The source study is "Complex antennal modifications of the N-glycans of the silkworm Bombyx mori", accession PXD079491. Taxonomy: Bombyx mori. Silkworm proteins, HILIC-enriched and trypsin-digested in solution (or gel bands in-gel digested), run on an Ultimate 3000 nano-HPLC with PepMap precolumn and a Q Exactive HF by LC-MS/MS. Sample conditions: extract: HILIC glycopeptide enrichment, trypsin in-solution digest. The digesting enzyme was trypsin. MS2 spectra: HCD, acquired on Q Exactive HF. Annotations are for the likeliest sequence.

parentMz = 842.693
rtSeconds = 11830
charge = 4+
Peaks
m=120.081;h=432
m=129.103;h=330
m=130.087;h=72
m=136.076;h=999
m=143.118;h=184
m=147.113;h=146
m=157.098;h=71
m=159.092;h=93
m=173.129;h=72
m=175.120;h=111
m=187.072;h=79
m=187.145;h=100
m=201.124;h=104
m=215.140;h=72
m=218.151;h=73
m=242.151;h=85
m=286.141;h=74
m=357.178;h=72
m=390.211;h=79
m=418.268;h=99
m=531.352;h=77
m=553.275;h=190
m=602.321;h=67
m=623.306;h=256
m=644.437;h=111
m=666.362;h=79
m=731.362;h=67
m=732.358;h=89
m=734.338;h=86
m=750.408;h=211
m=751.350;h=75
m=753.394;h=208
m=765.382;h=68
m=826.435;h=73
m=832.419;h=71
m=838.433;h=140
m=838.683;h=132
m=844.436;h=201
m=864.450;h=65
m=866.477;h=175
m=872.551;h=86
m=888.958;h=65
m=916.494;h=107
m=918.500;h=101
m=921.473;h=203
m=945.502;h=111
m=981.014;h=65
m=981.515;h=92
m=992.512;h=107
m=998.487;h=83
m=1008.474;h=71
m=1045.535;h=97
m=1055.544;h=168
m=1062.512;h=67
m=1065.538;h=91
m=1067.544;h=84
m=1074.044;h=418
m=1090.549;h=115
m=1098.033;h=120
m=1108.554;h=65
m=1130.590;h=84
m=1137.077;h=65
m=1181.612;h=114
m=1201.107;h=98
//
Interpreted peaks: 147.113: y(1) +K | 218.151: y(2) +A | 418.268: y(4) +SL | 531.352: y(5) +L | 644.437: y(6) +L | 872.551: y(8) +DI | 916.494: y(16)^2+ | 981.014: y(17)^2+ +E | 1045.535: y(18)^2+ +E | 1074.044: y(19)^2+ +G | 1130.590: y(20)^2+ +I | 157.098: b(2) +VG | 286.141: b(3) +E | 357.178: b(4) +A | 731.362: b(8) | 1108.554: b(11) +LYT | 130.087: y(1)-NH3 | 201.124: y(2)-NH3 | 1065.538: y(19)-NH3^2+ | 826.435: b(9)-H2O | 1090.549: b(11)-H2O | 129.103: a(2) | 838.433: precursor-NH3^4+ | 187.072: int. GE | 187.145: int. TI-CO | 215.140: int. TI | 136.076: imm. Y | 838.683: precursor-NH3^4+ isotope | 981.515: y(17)^2+ isotope
Assignment: VGEASTSVLYTIGEETEEDKQTQDILLSLAK
Confidence: near certain
Also possible: none in contention
Formula: C145H239N35O56
Calculated mass: 3366.6930 Da
Matched intensity: 49%
Backbone bonds with an ion: 15 of 30
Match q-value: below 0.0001
Neutral mass: 3366.743 Da
Order not fixed by the main ion series: V1-G2, S5-V8, L9-T11, T16-Q23, D24-I25, S28-L29